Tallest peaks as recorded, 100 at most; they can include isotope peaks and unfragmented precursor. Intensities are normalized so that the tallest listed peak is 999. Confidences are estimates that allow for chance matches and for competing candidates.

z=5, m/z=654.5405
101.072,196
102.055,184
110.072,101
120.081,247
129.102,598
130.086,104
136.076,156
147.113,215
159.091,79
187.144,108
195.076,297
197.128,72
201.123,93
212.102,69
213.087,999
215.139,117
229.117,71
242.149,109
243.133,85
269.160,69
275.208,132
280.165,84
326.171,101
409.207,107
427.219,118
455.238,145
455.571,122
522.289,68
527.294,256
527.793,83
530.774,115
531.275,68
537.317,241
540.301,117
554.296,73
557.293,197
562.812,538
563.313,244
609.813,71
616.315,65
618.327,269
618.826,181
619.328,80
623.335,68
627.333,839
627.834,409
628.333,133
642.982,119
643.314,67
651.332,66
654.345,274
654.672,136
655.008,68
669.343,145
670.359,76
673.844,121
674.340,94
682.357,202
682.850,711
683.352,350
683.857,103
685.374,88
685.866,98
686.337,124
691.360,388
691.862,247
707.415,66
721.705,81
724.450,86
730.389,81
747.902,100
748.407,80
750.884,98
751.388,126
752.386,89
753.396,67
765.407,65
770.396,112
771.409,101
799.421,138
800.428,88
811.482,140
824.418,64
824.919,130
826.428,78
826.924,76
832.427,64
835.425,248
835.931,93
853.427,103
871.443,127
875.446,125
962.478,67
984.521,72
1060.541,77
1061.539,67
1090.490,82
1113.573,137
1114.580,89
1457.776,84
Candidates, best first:
1. EMITLETTLEK[Carbamidomethyl]LEGELQEANQSHQALKK (25%)
2. [Carbamidomethyl]-EMITLETTLEKLEGELQEANQSHQALKK (20%)
3. E[Carbamidomethyl]MITLETTLEKLEGELQEANQSHQALKK (5%)
4. EMITLE[Carbamidomethyl]TTLEKLEGELQEANQSHQALKK (5%)
5. anything else (45%)
Identified fragments, taking the likeliest candidate:
147.113,y1
275.208,y2
724.450,y6
811.482,y7
527.294,y9++
562.812,y10++
627.333,y11++
691.360,y12++
747.902,y13++
673.844,b11++
730.389,b12++
129.102,y1-H2O
130.086,y1-NH3
707.415,y6-NH3
554.296,y10-NH3++
618.327,y11-H2O++
682.357,y12-H2O++
682.850,y12-NH3++
832.427,y15-NH3++
102.055,a1
557.293,int. EK[Carbamidomethyl]LE
101.072,imm Q
110.072,imm H
527.793,y9++ 13C
563.313,y10++ 13C
618.826,y11-H2O++ 13C
619.328,y11-H2O++ 13C2
627.834,y11++ 13C
628.333,y11++ 13C2
674.340,b11++ 13C
683.352,y12-NH3++ 13C
683.857,y12-NH3++ 13C2
691.862,y12++ 13C
748.407,y13++ 13C

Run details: The specimen is from Mus musculus. Conditions of this sample: genotype: wild type; material: kidney; extract: integral membrane fraction (carbonate-extracted); time: adult. The peptides result from digestion with trypsin.